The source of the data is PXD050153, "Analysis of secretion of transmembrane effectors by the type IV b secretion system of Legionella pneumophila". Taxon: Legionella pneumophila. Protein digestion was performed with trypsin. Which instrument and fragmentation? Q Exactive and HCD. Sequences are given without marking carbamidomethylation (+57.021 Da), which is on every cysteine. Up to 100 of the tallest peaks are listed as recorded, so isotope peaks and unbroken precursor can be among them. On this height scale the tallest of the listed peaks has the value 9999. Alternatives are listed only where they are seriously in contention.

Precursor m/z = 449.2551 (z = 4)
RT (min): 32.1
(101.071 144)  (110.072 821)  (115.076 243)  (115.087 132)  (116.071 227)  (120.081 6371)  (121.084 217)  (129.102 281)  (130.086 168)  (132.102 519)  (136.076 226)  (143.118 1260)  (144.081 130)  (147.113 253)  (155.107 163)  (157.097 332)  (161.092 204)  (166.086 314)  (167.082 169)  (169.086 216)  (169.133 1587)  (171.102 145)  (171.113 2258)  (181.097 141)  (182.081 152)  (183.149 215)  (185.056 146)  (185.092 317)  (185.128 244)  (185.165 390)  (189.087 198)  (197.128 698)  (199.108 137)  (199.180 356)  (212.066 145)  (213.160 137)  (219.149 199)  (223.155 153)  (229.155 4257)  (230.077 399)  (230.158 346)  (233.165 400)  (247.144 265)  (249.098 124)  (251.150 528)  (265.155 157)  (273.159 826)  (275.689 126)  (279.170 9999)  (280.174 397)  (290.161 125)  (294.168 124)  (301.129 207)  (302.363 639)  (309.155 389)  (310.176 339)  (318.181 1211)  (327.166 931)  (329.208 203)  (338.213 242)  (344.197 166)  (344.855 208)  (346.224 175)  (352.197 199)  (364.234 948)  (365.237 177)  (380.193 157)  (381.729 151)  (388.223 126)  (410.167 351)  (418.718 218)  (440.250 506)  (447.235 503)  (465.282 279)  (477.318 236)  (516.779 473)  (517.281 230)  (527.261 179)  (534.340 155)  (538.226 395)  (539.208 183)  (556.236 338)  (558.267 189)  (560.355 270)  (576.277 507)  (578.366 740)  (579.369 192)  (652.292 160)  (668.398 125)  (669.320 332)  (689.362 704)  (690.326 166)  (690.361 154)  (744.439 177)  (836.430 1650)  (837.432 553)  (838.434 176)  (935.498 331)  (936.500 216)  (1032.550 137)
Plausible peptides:
1. LIHITPSPVFIEHYK	weak, 50%
2. LLHITPSPVFIEHYK	weak, 50%
Precursor neutral mass: 1792.991 Da
Identified fragments for the leading candidate: 147.113 y1, 310.176 y2, 447.235 y3, 576.277 y4, 689.362 y5, 836.430 y6, 418.718 y6 2+, 935.498 y7, 1032.550 y8, 516.779 y8 2+, 344.855 y8 3+, 364.234 b3, 477.318 b4, 578.366 b5, 338.213 b6 2+, 381.729 b7 2+, 129.102 y1-H2O, 130.086 y1-NH3, 558.267 y4-H2O, 346.224 b3-H2O, 560.355 b5-H2O, 329.208 b6-H2O 2+, 744.439 b7-H2O, 199.180 a2, 344.197 int(PVF), 352.197 int(HIT), 380.193 int(IEH), 465.282 int(IHIT), 527.261 int(FIEH), 110.072 imm(H), 120.081 imm(F), 136.076 imm(Y), 121.084 imm(F) 13C, 365.237 b3 13C, 517.281 y8 2+ 13C, 579.369 b5 13C, 690.361 y5 13C, 837.432 y6 13C, 838.434 y6 13C2, 936.500 y7 13C